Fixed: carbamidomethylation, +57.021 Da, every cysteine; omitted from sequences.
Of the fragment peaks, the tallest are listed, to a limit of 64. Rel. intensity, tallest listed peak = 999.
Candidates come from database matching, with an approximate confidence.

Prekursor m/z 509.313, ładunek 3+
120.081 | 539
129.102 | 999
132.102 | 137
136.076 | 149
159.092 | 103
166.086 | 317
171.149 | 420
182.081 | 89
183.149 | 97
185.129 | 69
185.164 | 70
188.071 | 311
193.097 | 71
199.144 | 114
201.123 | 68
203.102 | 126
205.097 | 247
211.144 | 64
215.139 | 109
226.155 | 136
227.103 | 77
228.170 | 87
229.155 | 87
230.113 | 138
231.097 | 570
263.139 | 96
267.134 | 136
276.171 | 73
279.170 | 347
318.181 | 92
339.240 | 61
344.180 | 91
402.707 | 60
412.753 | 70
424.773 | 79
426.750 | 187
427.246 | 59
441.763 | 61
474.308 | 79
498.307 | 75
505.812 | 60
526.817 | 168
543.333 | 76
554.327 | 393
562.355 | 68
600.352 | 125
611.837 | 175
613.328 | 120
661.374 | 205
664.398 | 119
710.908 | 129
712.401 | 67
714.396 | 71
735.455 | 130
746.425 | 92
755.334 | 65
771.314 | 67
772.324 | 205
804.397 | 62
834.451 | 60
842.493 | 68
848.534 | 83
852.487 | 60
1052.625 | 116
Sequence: VVKFPIKGNPKIW
Estimated confidence: 99%
Elemental formula: C76H120N18O15; Explained intensity: 25%; Bonds covered: 8 of 12; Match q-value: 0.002; Source protein: Activating signal cointegrator 1 (TRIP4, Q15650); Residues: 548-560; Observed mass: 1524.917 Da; Termini: one end was not made by the enzyme; Order not shown by the fragments: P5-I6, G8-N9, P10-K11
Labelled peaks:
120.081 | 539 immonium F
129.102 | 999 unassigned
132.102 | 137 unassigned
136.076 | 149 unassigned
159.092 | 103 immonium W
166.086 | 317 unassigned
171.149 | 420 a2
182.081 | 89 unassigned
183.149 | 97 unassigned
185.129 | 69 unassigned
185.164 | 70 unassigned
188.071 | 311 unassigned
193.097 | 71 unassigned
199.144 | 114 b2
201.123 | 68 unassigned
203.102 | 126 unassigned
205.097 | 247 y1
211.144 | 64 unassigned
215.139 | 109 unassigned
226.155 | 136 unassigned
227.103 | 77 unassigned
228.170 | 87 unassigned
229.155 | 87 unassigned
230.113 | 138 unassigned
231.097 | 570 unassigned
263.139 | 96 unassigned
267.134 | 136 unassigned
276.171 | 73 unassigned
279.170 | 347 unassigned
318.181 | 92 y2
339.240 | 61 internal-PIK
344.180 | 91 unassigned
402.707 | 60 unassigned
412.753 | 70 unassigned
424.773 | 79 unassigned
426.750 | 187 unassigned
427.246 | 59 unassigned
441.763 | 61 unassigned
474.308 | 79 b4
498.307 | 75 unassigned
505.812 | 60 unassigned
526.817 | 168 y9++
543.333 | 76 y4
554.327 | 393 unassigned
562.355 | 68 unassigned
600.352 | 125 y10++
611.837 | 175 unassigned
613.328 | 120 unassigned
661.374 | 205 unassigned
664.398 | 119 y11++
710.908 | 129 unassigned
712.401 | 67 unassigned
714.396 | 71 y6
735.455 | 130 unassigned
746.425 | 92 unassigned
755.334 | 65 unassigned
771.314 | 67 unassigned
772.324 | 205 unassigned
804.397 | 62 unassigned
834.451 | 60 unassigned
842.493 | 68 y7
848.534 | 83 unassigned
852.487 | 60 unassigned
1052.625 | 116 y9

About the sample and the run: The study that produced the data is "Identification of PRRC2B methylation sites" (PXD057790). Sample: Homo sapiens. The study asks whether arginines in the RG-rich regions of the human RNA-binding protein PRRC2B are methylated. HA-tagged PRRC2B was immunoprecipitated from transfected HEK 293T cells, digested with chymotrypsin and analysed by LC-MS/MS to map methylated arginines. The protease here was chymotrypsin. Instrument: Q Exactive (fragmentation by HCD).